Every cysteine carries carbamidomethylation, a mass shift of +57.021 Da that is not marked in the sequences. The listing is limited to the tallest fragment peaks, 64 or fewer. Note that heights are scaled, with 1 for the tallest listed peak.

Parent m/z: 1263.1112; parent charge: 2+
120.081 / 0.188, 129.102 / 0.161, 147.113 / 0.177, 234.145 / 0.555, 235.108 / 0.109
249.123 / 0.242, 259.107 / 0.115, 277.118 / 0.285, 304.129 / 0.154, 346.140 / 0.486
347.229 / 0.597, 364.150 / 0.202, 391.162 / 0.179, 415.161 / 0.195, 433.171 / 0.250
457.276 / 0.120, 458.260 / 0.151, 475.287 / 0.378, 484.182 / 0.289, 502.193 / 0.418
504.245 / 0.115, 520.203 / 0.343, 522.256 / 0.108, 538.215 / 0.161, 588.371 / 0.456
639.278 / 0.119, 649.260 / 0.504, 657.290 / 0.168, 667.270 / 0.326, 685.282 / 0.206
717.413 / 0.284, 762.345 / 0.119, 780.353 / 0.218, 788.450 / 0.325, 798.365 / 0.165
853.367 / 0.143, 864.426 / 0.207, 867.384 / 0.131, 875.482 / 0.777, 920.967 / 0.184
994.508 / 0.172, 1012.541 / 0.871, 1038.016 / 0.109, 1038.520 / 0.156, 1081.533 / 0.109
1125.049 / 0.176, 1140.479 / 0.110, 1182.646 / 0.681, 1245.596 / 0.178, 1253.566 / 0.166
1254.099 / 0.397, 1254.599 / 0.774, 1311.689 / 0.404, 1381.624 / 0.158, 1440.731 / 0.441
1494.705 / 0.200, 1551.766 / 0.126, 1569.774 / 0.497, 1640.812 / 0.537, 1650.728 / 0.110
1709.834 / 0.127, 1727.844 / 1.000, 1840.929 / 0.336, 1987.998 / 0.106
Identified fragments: y1+ at 147.113 | y2+ at 234.145 | y3+ at 347.229 | y4+ at 475.287 | y5+ at 588.371 | y6+ at 717.413 | y7+ at 788.450 | y8+ at 875.482 | y9+ at 1012.541 | y11+ at 1182.646 | y12+ at 1311.689 | y13+ at 1440.731 | y14+ at 1569.774 | y15+ at 1640.812 | y16+ at 1727.844 | y16++ at 864.426 | y17+ at 1840.929 | y17++ at 920.967 | y18+ at 1987.998 | y18++ at 994.508 | y19++ at 1038.016 | y20++ at 1081.533 | y21++ at 1125.049 | b2+ at 277.118 | b3+ at 364.150 | b5+ at 538.215 | b6+ at 685.282 | b7+ at 798.365 | b15+ at 1650.728 | y1-H2O+ at 129.102 | y4-H2O+ at 457.276 | y4-NH3+ at 458.260 | y14-H2O+ at 1551.766 | y16-H2O+ at 1709.834 | b2-H2O+ at 259.107 | b3-H2O+ at 346.140 | b4-H2O+ at 433.171 | b5-H2O+ at 520.203 | b6-H2O+ at 667.270 | b7-H2O+ at 780.353 | b8-H2O+ at 867.384 | a2+ at 249.123 | a6+ at 657.290 | p-H2O++ at 1254.099 | p-NH3++ at 1254.599 | int(FS) at 235.108 | imm. F at 120.081 | y19++ isotope at 1038.520
Putative IDs:
- EFSSSFLSAEEEGLHSAELQLSK 99%
PTMs: none
Calculated mass: 2524.1969 Da
Bonds covered: 20 of 22
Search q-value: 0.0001
Protein match: Titin (TTN, Q8WZ42)
Protein positions: 3454-3476
Measured neutral mass: 2524.208 Da
Order not shown by the fragments: E1-F2, G13-L14

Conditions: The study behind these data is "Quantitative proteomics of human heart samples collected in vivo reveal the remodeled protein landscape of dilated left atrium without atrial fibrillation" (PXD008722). The biological source of the sample is Homo sapiens. Digest: trypsin. The mass spectrometer used was Q Exactive, with HCD as the fragmentation method.